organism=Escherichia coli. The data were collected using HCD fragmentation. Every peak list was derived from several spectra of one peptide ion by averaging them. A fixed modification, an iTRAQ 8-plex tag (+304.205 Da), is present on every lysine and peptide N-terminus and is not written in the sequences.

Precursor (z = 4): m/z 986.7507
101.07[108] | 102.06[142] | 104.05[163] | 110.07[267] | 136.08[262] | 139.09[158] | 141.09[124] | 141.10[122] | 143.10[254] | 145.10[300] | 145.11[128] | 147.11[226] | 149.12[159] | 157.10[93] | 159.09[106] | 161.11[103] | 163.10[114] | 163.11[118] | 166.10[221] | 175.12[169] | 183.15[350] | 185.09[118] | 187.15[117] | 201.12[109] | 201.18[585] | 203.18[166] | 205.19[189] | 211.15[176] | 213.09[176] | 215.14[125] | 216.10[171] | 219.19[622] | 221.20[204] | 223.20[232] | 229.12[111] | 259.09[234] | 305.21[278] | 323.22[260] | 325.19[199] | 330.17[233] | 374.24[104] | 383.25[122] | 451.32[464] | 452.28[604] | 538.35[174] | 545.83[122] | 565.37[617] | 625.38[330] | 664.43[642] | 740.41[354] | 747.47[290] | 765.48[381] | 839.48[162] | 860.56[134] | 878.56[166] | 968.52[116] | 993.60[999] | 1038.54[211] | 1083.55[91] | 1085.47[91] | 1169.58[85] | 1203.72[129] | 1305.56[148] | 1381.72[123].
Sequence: FLVTIDPLNTETSNFWQNHGELN[Deamidated]EVDSSK [30%]; or FLVTIDPLNTETSN[Deamidated]FWQNHGELNEVDSSK [25%]; or FLVTIDPLNTETSNFWQN[Deamidated]HGELNEVDSSK [25%]; or FLVTIDPLN[Deamidated]TETSNFWQNHGELNEVDSSK [15%]
Source protein: Formate dehydrogenase-O major subunit (fdoG, P32176) | Taxon: Escherichia coli
Fragment annotation (first sequence): 101.07 (immonium Q), 102.06 (immonium E), 110.07 (immonium H), 159.09 (immonium W), 183.15 (internal PL-CO), 185.09 (internal DP-CO), 187.15 (internal TI-CO), 201.12 (internal VT), 211.15 (internal PL), 213.09 (internal DP), 215.14 (internal TI), 216.10 (internal NT), 229.12 (internal ID), 305.21 (cleaved tag), 325.19 (internal PLN), 330.17 (internal TID), 451.32 (y1), 452.28 (b1), 538.35 (y2), 565.37 (b2), 625.38 (y3), 664.43 (b3), 740.41 (y4), 747.47 (b4-H2O), 765.48 (b4), 839.48 (y5), 860.56 (b5-H2O), 878.56 (b5), 968.52 (y6), 993.60 (b6), 1083.55 (y7), 1203.72 (b8)